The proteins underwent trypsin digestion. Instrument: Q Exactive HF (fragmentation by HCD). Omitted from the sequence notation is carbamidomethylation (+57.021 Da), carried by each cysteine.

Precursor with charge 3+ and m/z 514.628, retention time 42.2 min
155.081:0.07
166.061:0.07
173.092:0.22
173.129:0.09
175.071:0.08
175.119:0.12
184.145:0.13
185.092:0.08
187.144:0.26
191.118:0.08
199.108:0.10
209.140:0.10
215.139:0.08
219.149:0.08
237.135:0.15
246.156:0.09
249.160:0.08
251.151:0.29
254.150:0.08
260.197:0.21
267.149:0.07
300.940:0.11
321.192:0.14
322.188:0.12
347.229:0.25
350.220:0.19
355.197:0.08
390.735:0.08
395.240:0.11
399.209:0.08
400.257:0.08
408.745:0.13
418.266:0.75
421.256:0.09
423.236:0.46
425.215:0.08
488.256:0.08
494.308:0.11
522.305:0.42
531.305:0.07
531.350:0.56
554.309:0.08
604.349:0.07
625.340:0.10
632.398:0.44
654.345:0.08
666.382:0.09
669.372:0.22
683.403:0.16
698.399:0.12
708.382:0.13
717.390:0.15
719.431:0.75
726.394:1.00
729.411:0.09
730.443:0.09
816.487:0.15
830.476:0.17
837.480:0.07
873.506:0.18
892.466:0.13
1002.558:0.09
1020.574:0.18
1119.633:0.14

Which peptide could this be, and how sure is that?
TALHVFGPSTIASLK (99%)

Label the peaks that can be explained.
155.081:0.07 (b2-H2O)
166.061:0.07 (n/a)
173.092:0.22 (b2)
173.129:0.09 (n/a)
175.071:0.08 (n/a)
175.119:0.12 (n/a)
184.145:0.13 (n/a)
185.092:0.08 (internal-PS)
187.144:0.26 (internal-TI-CO)
191.118:0.08 (n/a)
199.108:0.10 (n/a)
209.140:0.10 (internal-HV-CO)
215.139:0.08 (internal-TI)
219.149:0.08 (n/a)
237.135:0.15 (internal-HV)
246.156:0.09 (n/a)
249.160:0.08 (n/a)
251.151:0.29 (internal-LH)
254.150:0.08 (n/a)
260.197:0.21 (y2)
267.149:0.07 (n/a)
300.940:0.11 (n/a)
321.192:0.14 (n/a)
322.188:0.12 (internal-ALH)
347.229:0.25 (y3)
350.220:0.19 (internal-LHV)
355.197:0.08 (n/a)
390.735:0.08 (n/a)
395.240:0.11 (a4)
399.209:0.08 (n/a)
400.257:0.08 (y4-H2O)
408.745:0.13 (y8(2+))
418.266:0.75 (y4)
421.256:0.09 (internal-ALHV)
423.236:0.46 (b4)
425.215:0.08 (n/a)
488.256:0.08 (n/a)
494.308:0.11 (a5)
522.305:0.42 (b5)
531.305:0.07 (n/a)
531.350:0.56 (y5)
554.309:0.08 (n/a)
604.349:0.07 (n/a)
625.340:0.10 (n/a)
632.398:0.44 (y6)
654.345:0.08 (n/a)
666.382:0.09 (n/a)
669.372:0.22 (b6)
683.403:0.16 (n/a)
698.399:0.12 (a7)
708.382:0.13 (b7-H2O)
717.390:0.15 (n/a)
719.431:0.75 (y7)
726.394:1.00 (b7)
729.411:0.09 (n/a)
730.443:0.09 (n/a)
816.487:0.15 (y8)
830.476:0.17 (n/a)
837.480:0.07 (n/a)
873.506:0.18 (y9)
892.466:0.13 (b9-H2O)
1002.558:0.09 (y10-H2O)
1020.574:0.18 (y10)
1119.633:0.14 (y11)

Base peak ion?
The annotation at m/z 726.394 is b7, which stands for the first 7 residues (TALHVFG), charge 1+.

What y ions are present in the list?
y2, y3, y4, y5, y6, y7, y8, y9, y10 and y11.

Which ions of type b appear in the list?
b2, b4, b5, b6 and b7.

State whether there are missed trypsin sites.
The peptide contains none.